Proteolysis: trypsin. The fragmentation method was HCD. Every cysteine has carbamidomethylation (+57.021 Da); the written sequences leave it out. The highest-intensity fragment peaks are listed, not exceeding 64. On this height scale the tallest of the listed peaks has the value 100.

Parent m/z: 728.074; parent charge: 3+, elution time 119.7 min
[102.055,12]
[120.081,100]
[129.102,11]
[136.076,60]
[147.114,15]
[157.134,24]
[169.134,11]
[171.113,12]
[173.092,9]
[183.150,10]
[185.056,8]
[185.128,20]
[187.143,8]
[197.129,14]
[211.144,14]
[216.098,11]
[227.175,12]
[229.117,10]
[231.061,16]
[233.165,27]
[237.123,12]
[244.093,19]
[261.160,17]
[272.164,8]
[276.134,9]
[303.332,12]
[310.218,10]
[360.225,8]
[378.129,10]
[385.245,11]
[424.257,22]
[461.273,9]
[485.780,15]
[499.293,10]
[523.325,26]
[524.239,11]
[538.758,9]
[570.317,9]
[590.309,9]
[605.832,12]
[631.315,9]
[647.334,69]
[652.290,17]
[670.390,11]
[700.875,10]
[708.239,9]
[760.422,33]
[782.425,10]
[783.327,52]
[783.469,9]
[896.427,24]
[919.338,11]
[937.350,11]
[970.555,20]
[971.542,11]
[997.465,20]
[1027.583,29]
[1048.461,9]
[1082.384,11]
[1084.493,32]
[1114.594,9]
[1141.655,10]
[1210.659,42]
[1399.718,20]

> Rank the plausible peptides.
FLPVLNVPTSSGPLIGETNVK - 0.99

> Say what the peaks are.
102.055	imm E
120.081	imm F
129.102	y(1)-H2O
147.114	y(1)
233.165	a(2)
261.160	b(2)
360.225	y(3)
424.257	PVLN internal
461.273	y(4)
485.780	y(9) 2+
523.325	PVLNV internal
590.309	y(5)
647.334	y(6)
760.422	y(7)
783.469	b(7)
970.555	y(9)
1027.583	y(10)
1114.594	y(11)
1399.718	y(14)

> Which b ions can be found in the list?
b2 and b7.

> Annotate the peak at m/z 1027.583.
The peak at m/z 1027.583 belongs to y(10), i.e. the last 10 residues (GPLIGETNVK), charge 1+.